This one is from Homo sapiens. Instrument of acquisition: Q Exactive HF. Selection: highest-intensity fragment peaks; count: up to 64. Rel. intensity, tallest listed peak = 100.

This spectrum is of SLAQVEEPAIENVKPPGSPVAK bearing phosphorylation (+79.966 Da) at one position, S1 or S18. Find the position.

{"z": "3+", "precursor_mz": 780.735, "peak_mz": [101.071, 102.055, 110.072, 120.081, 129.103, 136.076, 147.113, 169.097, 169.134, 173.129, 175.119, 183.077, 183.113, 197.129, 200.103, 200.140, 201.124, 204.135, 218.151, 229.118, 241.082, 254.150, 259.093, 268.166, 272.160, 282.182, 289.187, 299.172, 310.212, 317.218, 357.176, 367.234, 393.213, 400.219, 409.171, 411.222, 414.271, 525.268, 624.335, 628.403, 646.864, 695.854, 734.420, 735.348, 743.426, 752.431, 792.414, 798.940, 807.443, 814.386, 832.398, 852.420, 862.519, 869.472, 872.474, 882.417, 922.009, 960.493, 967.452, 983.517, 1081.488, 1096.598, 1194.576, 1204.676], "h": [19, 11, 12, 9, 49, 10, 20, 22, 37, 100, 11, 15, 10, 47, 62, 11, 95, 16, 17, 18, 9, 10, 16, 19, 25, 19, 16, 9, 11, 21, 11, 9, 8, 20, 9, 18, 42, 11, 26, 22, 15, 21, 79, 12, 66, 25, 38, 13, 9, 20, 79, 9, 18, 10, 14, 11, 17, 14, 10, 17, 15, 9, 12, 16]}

The ion evidence from b3 at 272.160, y15(2+) at 792.414 and y8 at 832.398 matches a modified S18 and not a modification on S1. S18 is the site: SLAQVEEPAIENVKPPGS[+79.9663]PVAK.

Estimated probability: 99%
Ion assignments: a2 at 173.129 | b2 at 201.124 | y8 at 832.398 | y8-H3PO4 at 734.420 | y15-H3PO4(2+) at 743.426 | internal AQ at 200.103 | y1-H2O at 129.103 | internal PV at 197.129 | y4 at 414.271 | y15(2+) at 792.414 | internal PV-CO at 169.134 | internal PAIENV at 624.335 | b3 at 272.160 | internal PA at 169.097 | y3 at 317.218 | b4 at 400.219 | y1 at 147.113 | y8-H2O at 814.386 | internal PVA at 268.166 | internal PAI at 282.182 | Q immonium at 101.071 | y9-H3PO4 at 862.519 | internal EPAI at 411.222 | internal VE at 229.118 | y2 at 218.151 | y18-H3PO4(2+) at 922.009 | y12-H3PO4 at 1204.676 | internal EE at 259.093 | y9 at 960.493 | y17-H3PO4(2+) at 872.474 | y7 at 735.348 | internal QVE at 357.176 | internal PAIEN at 525.268 | E immonium at 102.055 | y2-H2O at 200.140 | b2-H2O at 183.113 | b3-H2O at 254.150 | internal EE-H2O at 241.082 | internal AQV at 299.172